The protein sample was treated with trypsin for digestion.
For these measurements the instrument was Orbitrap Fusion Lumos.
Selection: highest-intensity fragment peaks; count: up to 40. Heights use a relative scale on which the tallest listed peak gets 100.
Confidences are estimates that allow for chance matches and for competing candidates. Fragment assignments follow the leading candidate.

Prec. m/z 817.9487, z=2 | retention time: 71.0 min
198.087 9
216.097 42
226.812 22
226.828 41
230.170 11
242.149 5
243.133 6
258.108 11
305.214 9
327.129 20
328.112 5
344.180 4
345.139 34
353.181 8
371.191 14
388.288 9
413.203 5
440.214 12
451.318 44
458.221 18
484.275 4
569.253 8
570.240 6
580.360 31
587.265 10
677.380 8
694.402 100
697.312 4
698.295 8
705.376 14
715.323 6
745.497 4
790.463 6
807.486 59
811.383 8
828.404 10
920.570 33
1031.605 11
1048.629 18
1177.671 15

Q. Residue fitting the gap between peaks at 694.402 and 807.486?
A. Observed difference: 113.084. Matching residue: leucine or isoleucine (L/I). Residue mass: 113.084.

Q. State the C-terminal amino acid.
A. K (lysine).

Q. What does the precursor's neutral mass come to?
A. The value is 1633.883 Da, the product of (m/z − 1.00728) and 2.

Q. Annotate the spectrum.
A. 451.318 [y1], 580.360 [y2], 694.402 [y3], 807.486 [y4], 920.570 [y5], 1048.629 [y6], 1177.671 [y7], 216.097 [b2], 345.139 [b3], 458.221 [b4], 587.265 [b5], 715.323 [b6], 828.404 [b7], 677.380 [y3-NH3], 790.463 [y4-NH3], 1031.605 [y6-NH3], 198.087 [b2-H2O], 327.129 [b3-H2O], 328.112 [b3-NH3], 440.214 [b4-H2O], 569.253 [b5-H2O], 570.240 [b5-NH3], 697.312 [b6-H2O], 698.295 [b6-NH3], 811.383 [b7-NH3], 242.149 [int(QL)], 243.133 [int(EL)], 258.108 [int(EQ)], 344.180 [int(TEL)], 353.181 [int(LEQ-H2O)], 371.191 [int(LEQ)], 484.275 [int(LEQL)], 305.214 [tag ion]

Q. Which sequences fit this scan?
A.
1. NTELEQLINEK(tmtpro) (prob. 99%)

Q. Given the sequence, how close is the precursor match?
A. The error is -1.2 ppm relative to the theoretical m/z of 817.9497.

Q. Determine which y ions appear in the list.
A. y1, y2, y3, y4, y5, y6 and y7.

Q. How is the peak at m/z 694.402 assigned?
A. The signal at m/z 694.402 corresponds to y3, namely the last 3 residues (NEK), charge 1+.